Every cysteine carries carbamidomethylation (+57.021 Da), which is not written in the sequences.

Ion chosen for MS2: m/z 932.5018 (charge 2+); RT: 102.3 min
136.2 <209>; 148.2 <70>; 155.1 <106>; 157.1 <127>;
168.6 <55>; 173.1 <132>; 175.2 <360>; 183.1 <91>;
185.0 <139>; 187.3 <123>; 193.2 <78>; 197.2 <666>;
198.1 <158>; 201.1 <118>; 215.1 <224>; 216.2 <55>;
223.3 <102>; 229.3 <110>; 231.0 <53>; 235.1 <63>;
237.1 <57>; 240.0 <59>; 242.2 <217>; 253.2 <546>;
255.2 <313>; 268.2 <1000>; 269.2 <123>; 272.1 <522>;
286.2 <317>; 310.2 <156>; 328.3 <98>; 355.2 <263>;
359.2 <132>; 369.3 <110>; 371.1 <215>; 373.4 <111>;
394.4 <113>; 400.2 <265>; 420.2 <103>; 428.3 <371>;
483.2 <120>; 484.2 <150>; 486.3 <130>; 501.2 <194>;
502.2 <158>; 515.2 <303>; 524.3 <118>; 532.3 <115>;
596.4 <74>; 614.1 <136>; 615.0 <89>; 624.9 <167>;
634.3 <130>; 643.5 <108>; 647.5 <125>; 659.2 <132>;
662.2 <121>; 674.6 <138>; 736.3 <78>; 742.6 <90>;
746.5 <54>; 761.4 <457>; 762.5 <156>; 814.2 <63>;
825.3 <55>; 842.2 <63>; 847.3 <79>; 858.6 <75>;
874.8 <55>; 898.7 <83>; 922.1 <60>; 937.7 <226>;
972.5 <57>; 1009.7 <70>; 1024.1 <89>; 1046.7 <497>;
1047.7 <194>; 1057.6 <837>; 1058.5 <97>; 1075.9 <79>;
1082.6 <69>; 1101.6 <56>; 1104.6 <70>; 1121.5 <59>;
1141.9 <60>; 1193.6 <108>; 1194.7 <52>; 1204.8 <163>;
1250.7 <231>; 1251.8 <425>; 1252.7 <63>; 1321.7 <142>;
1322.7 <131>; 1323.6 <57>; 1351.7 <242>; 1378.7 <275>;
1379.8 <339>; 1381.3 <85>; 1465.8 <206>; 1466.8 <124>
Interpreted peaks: {"175.2": "y(1)+ +R", "272.1": "y(2)+ +P", "428.3": "y(4)+ +GV", "761.4": "y(7)+ +SFV", "1046.7": "y(10)+ +DGI", "1193.6": "y(11)+ +F", "1250.7": "y(12)+ +G", "1321.7": "y(13)+ +A", "1378.7": "y(14)+ +G", "1465.8": "y(15)+ +S", "215.1": "b(2)+ +LT", "286.2": "b(3)+ +A", "486.3": "b(5)+ +LS", "157.1": "y(1)-H2O+", "197.2": "b(2)-H2O+", "268.2": "b(3)-H2O+", "596.4": "b(7)-H2O+", "972.5": "b(11)-H2O+", "187.3": "a(2)+", "762.5": "y(7)+ isotope", "1047.7": "y(10)+ isotope", "1194.7": "y(11)+ isotope", "1322.7": "y(13)+ isotope", "1466.8": "y(15)+ isotope"}
Sequence: LTALSGAGFDGISFVGVPR
How sure: very strong, 99%
Modifications: none; Mass error: -0.0 ppm; Cleavages seen: 12 of 18; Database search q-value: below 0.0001; Neutral mass: 1862.989 Da

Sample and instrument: Derived from Mycolicibacterium smegmatis. The sample: material: whole cells; medium: Middlebrook 7H9; time: mid-exponential phase (OD600 0.8); genotype: wild type. The peptides come from proteins digested with trypsin. Instrument for these spectra: Orbitrap Fusion. Expect fragment mass errors of up to 0.5 m/z.